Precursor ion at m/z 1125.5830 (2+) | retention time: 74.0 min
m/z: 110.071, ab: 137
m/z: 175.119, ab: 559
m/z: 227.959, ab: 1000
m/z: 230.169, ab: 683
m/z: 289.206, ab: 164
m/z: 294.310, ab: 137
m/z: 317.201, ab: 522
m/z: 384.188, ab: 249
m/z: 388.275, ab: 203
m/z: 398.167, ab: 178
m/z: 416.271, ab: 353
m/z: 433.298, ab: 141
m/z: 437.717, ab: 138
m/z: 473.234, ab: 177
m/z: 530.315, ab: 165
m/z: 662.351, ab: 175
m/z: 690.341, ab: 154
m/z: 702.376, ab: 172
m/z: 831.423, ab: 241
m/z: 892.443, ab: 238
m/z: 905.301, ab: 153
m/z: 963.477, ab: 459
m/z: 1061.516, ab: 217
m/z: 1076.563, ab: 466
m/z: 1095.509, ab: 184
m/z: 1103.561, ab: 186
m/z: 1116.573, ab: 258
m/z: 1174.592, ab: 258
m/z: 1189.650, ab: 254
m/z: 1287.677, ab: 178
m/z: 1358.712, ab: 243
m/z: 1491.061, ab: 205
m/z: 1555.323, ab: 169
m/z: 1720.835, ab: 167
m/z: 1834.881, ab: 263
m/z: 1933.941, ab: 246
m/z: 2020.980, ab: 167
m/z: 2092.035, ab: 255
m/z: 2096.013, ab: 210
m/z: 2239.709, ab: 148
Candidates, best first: {"(tmt)-SVNC(cam)TTALLTEEITSPER": "99%"}
Modified residues: a TMT 6/10/11-plex tag on the N-terminus and carbamidomethylation on C4 | Molecular formula: C91[13C]4H161N24[15N]O35S | Theoretical neutral mass: 2249.1412 Da | Precursor mass error: +4.5 ppm | Intensity explained: 66% | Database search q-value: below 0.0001
Peak identities: y1 (175.119), y6 (702.376), y7 (831.423), y9 (1061.516), y10 (1174.592), y11 (1287.677), y12 (1358.712), y15 (1720.835), y16 (1834.881), y17 (1933.941), b1 (317.201), b2 (416.271), b3 (530.315), b4 (690.341), b6 (892.443), b7 (963.477), b8 (1076.563), b9 (1189.650), y3-NH3 (384.188), a1 (289.206), a2 (388.275), a4 (662.351), parent-H2O^2 (1116.573), cleaved tag (230.169)

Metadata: The biological material was derived from Drosophila melanogaster. Conditions of this sample: material: embryos; time: 18-24 h after egg laying; extract: anti-HA immunoprecipitation; mixed conditions: BRWD3-HA IP and Oregon-R control IP, 3 replicates each. Proteolysis was carried out with trypsin. Spectra from Orbitrap Fusion, fragmentation method HCD.